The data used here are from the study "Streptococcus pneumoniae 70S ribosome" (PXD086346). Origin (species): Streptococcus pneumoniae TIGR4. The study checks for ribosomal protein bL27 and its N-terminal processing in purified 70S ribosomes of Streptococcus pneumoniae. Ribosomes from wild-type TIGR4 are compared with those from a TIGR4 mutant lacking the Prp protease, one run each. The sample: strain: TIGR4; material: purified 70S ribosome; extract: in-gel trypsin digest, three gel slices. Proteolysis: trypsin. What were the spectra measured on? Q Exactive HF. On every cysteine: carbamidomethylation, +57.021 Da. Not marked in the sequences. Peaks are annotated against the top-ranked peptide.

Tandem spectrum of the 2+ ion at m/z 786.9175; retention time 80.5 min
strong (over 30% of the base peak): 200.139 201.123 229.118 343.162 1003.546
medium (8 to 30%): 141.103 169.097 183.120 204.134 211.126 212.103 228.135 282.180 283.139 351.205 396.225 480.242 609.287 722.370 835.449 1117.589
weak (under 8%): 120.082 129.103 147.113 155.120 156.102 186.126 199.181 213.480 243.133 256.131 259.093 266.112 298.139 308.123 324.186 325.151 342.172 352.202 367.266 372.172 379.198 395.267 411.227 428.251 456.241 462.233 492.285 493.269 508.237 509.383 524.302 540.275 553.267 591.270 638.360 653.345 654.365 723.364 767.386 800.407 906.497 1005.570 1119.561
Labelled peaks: y1 = 147.113 | y2 = 204.134 | y3 = 351.205 | y4 = 480.242 | y5 = 609.287 | y6 = 722.370 | y7 = 835.449 | y8 = 906.497 | y9 = 1003.546 | y10 = 1117.589 | b2 = 229.118 | b3 = 343.162 | b4 = 456.241 | y1-H2O = 129.103 | y4-H2O = 462.233 | y5-H2O = 591.270 | y9-H2O^2 = 493.269 | b3-H2O = 325.151 | b5-NH3 = 553.267 | a2 = 201.123 | a4 = 428.251 | PA-CO internal = 141.103 | PA internal = 169.097 | IN-CO internal = 200.139 | NP internal = 212.103 | IN internal = 228.135 | IE internal = 243.133 | EE internal = 259.093 | PAL internal = 282.180 | NPA internal = 283.139 | PALI internal = 395.267 | INPA internal = 396.225 | PALIEE internal = 653.345 | imm F = 120.082
Candidates:
  DININPALIEEFGK	secure
Modified residues: none | Chemical formula: C71H113N17O23 | Monoisotopic mass: 1571.8195 Da | Share of listed intensity explained: 80% | Protein's organism: Streptococcus pneumoniae | Neutral mass: 1571.820 Da | Order not shown by the fragments: D1-I2